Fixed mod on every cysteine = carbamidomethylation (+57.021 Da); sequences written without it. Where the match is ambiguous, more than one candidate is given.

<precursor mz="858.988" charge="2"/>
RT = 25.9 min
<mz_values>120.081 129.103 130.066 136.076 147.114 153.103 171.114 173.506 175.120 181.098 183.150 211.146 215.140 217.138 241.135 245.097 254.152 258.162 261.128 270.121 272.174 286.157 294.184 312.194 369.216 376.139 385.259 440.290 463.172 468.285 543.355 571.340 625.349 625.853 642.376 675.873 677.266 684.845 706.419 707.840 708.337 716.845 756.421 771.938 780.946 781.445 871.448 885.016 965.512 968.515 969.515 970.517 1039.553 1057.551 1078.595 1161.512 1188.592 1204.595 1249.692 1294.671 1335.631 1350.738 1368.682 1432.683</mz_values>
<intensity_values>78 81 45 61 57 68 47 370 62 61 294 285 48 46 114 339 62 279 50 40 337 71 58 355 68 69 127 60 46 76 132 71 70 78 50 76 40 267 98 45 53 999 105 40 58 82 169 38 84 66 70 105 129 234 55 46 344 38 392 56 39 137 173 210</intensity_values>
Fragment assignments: y11 at 1249.69, y12 at 1350.74, y5 at 543.36, y9 at 1039.55, y6 at 706.42, y14 2+ iso1 at 781.45, a2 at 129.10, immonium F at 120.08, y11 2+ iso1 at 625.85, y12 2+ at 675.87, b5 at 468.29, y8 iso1 at 969.52, y11 2+ at 625.35, y8 at 968.52, b3 at 254.15, immonium Y at 136.08, a5 at 440.29, y14 2+ at 780.95, y1 at 147.11, y14-H2O 2+ at 771.94
Best match: GVPITPIAFDYPTVVK (0.99)
Monoisotopic mass: 1715.9498 Da
Bonds covered: 9 of 15
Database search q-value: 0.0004
Protein: Phosphoserine aminotransferase (SER1, P33330)
Position in protein: 250-265
Neutral mass: 1715.961 Da
Specificity: one end was not made by the enzyme
Order taken from the database: G1-V2, P6-I7, F9-D10, P12-V15

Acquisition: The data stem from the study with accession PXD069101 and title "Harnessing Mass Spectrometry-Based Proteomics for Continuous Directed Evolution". Origin (species): Saccharomyces cerevisiae. Conditions of this sample: method: nano C18 LC, Orbitrap Fusion DDA, label-free. The digest was prepared with trypsin. Peptides were fragmented with HCD.